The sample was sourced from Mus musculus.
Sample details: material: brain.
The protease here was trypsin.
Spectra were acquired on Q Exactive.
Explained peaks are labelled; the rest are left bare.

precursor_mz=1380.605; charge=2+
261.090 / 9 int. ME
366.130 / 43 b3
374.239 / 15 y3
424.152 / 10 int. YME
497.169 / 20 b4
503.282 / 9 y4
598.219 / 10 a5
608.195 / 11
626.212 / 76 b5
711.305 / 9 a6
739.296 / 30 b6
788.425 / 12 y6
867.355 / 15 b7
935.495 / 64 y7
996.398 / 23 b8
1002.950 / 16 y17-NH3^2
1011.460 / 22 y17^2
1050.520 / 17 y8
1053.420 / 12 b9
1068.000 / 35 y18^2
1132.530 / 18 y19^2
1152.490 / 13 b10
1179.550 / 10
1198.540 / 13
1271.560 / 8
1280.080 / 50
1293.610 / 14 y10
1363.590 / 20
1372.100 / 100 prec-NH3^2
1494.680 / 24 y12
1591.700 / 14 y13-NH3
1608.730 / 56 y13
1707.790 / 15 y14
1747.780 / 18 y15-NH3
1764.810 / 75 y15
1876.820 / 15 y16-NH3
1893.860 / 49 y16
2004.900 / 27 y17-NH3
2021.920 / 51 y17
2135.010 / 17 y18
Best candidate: SDYMEIQEGVNNSNEDFREENLK - confident, 99%
Modified residues: none
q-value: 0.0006
Protein: Potassium voltage-gated channel subfamily A member 2 (Kcna2, P63141)
Position in protein: 456-478
Species: Mus musculus
Observed mass: 2759.195 Da
Order taken from the database: S1-Y3, N12-S13, N14-E15, R18-E19, N21-K23